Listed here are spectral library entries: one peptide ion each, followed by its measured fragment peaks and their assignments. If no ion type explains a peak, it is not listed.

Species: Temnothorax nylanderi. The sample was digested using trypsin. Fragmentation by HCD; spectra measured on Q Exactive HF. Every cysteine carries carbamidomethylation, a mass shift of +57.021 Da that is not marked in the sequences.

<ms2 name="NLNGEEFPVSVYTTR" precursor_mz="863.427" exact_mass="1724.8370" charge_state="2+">
<mz_array>159.078 169.134 172.072 175.120 187.073 197.129 200.140 211.109 228.135 325.149 342.179 540.282 726.381 825.446 922.501 1069.570 1198.613 1327.656 1384.685 1498.721</mz_array>
<intensity_array>0.042 0.049 0.088 0.134 0.067 0.052 0.445 0.049 0.254 0.058 0.089 0.182 0.206 0.067 1.000 0.340 0.299 0.087 0.220 0.210</intensity_array>
<ion>"int(GE-CO)" "int(PV-CO)" "int(NG)" "y1+" "int(GE)" "int(PV)" "a2+" "b2-NH3+" "b2+" "b3-NH3+" "b3+" "y4+" "y6+" "y7+" "y8+" "y9+" "y10+" "y11+" "y12+" "y13+"</ion>
</ms2>
Certainty: 99%

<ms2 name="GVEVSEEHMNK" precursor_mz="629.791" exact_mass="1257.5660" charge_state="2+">
<mz_array>147.113 157.097 261.155 286.140 392.197 437.687 483.184 529.250 542.745 658.305 787.349 874.380 973.441</mz_array>
<intensity_array>0.291 1.000 0.156 0.617 0.103 0.111 0.232 0.230 0.139 0.140 0.113 0.772 0.348</intensity_array>
<ion>"y1+" "b2+" "y2+" "b3+" "y3+" "y7++" "int(SEEH)" "y4+" "y9-H2O++" "y5+" "y6+" "y7+" "y8+"</ion>
</ms2>
Certainty: 99%

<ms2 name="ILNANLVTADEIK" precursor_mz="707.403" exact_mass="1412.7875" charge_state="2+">
<mz_array>147.113 158.093 183.115 186.088 199.181 200.140 201.125 227.176 228.135 245.078 260.199 299.172 300.133 341.219 389.241 413.216 417.160 504.267 509.274 526.293 575.311 676.351 775.420 1002.555 1073.580 1170.592 1187.625</mz_array>
<intensity_array>0.472 0.164 0.102 0.324 1.000 0.120 0.089 0.527 0.292 0.108 0.250 0.208 0.194 0.301 0.096 0.282 0.172 0.259 0.179 0.107 0.134 0.877 0.843 0.441 0.272 0.130 0.576</intensity_array>
<ion>"y1+" "int(NA-CO)" "int(VT-H2O)" "int(NA)" "a2+" "int(LN-CO)" "int(VT)" "b2+" "int(LN)" "int(DE)" "y2+" "int(LNA)" "int(NAN)" "b3+" "y3+" "int(LNAN)" "int(TADE)" "y4+" "b5-NH3+" "b5+" "y5+" "y6+" "y7+" "y9+" "y10+" "y11-NH3+" "y11+"</ion>
</ms2>
Certainty: 99%